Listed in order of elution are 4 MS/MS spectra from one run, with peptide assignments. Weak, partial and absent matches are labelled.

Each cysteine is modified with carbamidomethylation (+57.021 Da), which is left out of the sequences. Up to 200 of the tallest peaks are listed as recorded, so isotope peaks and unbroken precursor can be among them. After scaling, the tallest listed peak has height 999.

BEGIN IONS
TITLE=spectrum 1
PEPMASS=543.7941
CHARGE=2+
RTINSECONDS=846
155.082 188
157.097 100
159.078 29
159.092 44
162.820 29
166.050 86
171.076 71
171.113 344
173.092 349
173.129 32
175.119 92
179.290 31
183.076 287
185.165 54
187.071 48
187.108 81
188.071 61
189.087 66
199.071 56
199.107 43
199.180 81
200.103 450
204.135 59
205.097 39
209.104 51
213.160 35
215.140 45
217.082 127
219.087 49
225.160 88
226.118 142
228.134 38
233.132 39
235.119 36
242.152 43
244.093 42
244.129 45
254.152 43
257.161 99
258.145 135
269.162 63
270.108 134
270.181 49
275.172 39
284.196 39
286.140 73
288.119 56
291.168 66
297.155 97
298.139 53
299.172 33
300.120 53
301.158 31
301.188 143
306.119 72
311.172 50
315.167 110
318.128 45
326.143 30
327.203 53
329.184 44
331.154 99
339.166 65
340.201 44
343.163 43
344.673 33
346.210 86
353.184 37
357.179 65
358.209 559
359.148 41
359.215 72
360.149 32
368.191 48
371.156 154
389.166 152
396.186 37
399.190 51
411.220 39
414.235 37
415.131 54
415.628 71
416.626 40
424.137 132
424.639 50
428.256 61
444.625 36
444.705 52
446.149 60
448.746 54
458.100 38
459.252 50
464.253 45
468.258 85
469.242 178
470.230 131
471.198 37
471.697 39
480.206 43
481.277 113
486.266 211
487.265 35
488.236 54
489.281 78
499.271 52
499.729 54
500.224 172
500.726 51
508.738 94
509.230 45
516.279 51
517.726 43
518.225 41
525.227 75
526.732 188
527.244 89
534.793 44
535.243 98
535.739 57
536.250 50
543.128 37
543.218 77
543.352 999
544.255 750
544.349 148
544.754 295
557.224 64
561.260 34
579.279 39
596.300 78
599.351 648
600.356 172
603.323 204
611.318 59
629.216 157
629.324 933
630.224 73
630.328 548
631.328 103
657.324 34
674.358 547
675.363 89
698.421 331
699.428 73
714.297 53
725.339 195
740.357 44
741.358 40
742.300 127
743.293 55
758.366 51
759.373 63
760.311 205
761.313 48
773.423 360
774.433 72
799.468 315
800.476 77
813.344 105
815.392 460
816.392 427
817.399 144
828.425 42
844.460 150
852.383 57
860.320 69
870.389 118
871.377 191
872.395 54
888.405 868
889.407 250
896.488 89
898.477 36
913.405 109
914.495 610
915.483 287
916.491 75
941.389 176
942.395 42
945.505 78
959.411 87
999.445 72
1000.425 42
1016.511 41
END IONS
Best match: ATDTVIQGPGK
P(correct): 0.99
Theoretical neutral mass: 1085.5717 Da | Bonds covered: 8 of 10
Ion assignments: y2 204.14, y3 301.19, y4 358.21, y5 486.27, y6 599.35, y7 698.42, y8 799.47, y9 914.50, b2 173.09, b3 288.12, b4 389.17, b5 488.24, y2-NH3 187.11, y5-NH3 469.24, y9-H2O 896.49, y9-H2O²⁺ 448.75, y10-H2O²⁺ 499.27, b2-H2O 155.08, b3-H2O 270.11, b4-H2O 371.16, b5-H2O 470.23, parent-H2O²⁺ 534.79, int(IQG) 299.17, int(TDT-H2O) 300.12, int(TDT) 318.13, y4 iso1 359.22, y5 iso1 487.27, y6 iso1 600.36, y7 iso1 699.43, y8 iso1 800.48

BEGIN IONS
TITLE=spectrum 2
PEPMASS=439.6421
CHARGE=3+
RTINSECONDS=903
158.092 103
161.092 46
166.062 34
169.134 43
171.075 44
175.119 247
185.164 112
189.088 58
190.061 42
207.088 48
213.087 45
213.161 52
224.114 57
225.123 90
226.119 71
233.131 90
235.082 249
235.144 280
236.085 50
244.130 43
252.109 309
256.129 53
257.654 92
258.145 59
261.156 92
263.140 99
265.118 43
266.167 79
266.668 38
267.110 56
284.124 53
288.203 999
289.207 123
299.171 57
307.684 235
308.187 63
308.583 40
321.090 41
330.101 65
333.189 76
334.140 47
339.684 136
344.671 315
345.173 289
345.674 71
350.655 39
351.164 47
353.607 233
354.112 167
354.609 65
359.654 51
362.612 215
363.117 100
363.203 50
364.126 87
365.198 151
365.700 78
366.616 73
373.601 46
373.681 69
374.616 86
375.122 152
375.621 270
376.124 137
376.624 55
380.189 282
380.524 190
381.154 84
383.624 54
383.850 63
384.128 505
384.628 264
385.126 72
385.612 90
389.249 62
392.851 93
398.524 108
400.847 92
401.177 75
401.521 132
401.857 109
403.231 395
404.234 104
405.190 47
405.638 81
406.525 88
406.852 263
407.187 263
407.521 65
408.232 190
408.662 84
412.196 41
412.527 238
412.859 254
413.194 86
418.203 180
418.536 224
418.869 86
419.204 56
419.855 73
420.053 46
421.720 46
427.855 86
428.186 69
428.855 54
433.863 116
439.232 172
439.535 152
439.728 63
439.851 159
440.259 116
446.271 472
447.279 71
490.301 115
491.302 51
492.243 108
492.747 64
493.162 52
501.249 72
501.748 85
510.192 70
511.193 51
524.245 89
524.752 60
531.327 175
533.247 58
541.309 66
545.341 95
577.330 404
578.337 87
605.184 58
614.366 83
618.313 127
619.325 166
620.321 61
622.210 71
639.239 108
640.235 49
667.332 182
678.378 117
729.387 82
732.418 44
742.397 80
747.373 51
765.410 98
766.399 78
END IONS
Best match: no peptide assigned
Part of the spectrum fits: NHEEEM(+15.99)KDLR (3+), giving y1 175.12, b2 252.11, y2 288.20, b3 381.15, y3 403.23, b4 510.19, y4 531.33, b5 639.24

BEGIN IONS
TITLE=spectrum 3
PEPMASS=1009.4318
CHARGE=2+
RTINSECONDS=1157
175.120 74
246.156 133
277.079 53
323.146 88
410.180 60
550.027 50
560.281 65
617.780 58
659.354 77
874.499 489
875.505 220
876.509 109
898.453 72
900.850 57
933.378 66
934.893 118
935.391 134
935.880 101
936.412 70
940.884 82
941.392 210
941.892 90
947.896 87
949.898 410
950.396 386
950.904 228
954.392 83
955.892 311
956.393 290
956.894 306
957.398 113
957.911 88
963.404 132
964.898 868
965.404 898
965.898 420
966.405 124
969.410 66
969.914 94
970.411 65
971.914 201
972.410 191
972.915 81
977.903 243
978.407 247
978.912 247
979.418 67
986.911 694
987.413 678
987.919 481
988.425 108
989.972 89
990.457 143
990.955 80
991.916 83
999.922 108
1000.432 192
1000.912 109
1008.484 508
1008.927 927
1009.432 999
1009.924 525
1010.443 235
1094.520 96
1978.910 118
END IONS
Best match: not identified

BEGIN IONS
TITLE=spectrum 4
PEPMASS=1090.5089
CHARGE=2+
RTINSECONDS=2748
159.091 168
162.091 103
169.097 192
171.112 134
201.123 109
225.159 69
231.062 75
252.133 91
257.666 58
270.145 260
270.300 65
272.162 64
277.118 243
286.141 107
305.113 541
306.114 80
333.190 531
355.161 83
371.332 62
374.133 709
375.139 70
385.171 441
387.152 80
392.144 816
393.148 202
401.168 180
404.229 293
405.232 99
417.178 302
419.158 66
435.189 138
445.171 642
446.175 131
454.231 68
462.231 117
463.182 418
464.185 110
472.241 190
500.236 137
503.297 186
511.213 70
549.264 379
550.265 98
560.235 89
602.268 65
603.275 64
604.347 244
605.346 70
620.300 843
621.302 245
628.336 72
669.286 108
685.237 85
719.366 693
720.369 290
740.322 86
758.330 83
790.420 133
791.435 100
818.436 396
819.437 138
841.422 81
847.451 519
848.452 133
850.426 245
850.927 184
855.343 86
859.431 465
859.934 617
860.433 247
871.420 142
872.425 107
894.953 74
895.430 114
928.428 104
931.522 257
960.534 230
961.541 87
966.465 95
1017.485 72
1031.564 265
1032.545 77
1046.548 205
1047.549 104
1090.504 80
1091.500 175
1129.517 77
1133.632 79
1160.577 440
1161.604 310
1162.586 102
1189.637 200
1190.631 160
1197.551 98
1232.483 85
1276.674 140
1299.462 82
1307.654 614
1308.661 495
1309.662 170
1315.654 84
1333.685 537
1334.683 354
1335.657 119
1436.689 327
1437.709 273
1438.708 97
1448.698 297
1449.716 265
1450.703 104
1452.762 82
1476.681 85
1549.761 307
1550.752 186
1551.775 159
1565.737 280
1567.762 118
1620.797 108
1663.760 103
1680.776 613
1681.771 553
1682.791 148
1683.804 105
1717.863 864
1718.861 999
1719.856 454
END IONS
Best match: GIDDVDEEFNDLVVASEASR
P(correct): 0.90
Theoretical neutral mass: 2178.9917 Da | Bonds covered: 16 of 19
Ion assignments: y3 333.19, y4 462.23, y5 549.26, y6 620.30, y7 719.37, y8 818.44, y9 931.52, y10 1046.55, y11 1160.58, y12 1307.65, y13 1436.69, y14 1565.74, y15 1680.78, b2 171.11, b3 286.14, b4 401.17, b5 500.24, y15-NH3 1663.76, b8-H2O 855.34, a5 472.24, parent²⁺ 1090.50, y5 iso1 550.27, y6 iso1 621.30, y7 iso1 720.37, y8 iso1 819.44, y10 iso1 1047.55, y12 iso1 1308.66, y12 iso2 1309.66, y15 iso1 1681.77

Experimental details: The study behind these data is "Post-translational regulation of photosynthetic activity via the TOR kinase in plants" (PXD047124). Sample: Nicotiana benthamiana. The study asks how TOR kinase regulates the chloroplast ppGpp synthase RSH3. Proteomic runs in Nicotiana benthamiana leaves test proximity labelling of proteins by TurboID-LST8 against a TurboID-YFP control (with or without co-expressed RSH3-GFP, 30 min or 2 h biotin). They also map phosphosites on immunoprecipitated RSH3 N-terminal region-GFP after TOR inhibition with AZD-8055 or a mock control. Sample details: material: leaf; treatment: biotin labelling; time: 2 h; extract: streptavidin enrichment of biotinylated proteins. Protease for the digest: trypsin. Acquisition details: instrument Q Exactive, fragmentation HCD.